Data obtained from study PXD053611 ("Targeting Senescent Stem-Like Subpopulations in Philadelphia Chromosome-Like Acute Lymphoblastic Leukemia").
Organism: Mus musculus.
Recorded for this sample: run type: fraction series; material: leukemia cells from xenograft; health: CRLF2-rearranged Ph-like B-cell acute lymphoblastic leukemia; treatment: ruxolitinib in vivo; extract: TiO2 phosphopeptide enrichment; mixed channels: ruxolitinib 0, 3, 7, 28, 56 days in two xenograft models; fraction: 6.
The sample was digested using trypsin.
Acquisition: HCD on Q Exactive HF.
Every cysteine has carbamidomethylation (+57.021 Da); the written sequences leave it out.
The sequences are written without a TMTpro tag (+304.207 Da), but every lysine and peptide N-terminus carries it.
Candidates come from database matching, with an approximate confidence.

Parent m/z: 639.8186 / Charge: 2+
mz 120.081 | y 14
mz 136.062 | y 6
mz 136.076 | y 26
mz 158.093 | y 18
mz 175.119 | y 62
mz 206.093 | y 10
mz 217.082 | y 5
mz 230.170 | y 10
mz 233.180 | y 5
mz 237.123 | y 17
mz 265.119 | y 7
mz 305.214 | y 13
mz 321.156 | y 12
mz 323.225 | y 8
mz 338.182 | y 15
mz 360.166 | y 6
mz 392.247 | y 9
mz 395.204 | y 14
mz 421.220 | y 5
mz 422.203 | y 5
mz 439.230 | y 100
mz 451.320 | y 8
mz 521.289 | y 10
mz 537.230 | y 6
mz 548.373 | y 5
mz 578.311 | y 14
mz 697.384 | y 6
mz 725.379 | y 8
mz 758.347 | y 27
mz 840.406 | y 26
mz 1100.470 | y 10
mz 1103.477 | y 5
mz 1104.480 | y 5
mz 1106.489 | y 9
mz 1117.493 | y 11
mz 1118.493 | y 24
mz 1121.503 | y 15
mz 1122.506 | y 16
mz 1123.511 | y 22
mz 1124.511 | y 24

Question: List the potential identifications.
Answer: {"SEGFDTYR": "99%"}

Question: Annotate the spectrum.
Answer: 120.081 = immonium F, 136.076 = immonium Y, 158.093 = y1-NH3, 175.119 = y1, 217.082 = DT internal, 237.123 = TY-CO internal, 265.119 = TY internal, 305.214 = tag ion, 321.156 = y2-NH3, 338.182 = y2, 392.247 = b1, 421.220 = y3-H2O, 422.203 = y3-NH3, 439.230 = y3, 521.289 = b2, 537.230 = y4-NH3, 578.311 = b3, 697.384 = a4, 725.379 = b4, 758.347 = y6, 840.406 = b5

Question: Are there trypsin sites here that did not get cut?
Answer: Missed sites: 0.

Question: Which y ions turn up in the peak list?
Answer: y1, y2, y3 and y6.

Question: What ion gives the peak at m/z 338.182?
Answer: m/z 338.182 corresponds to y2, i.e. the last 2 residues (YR), charge 1+.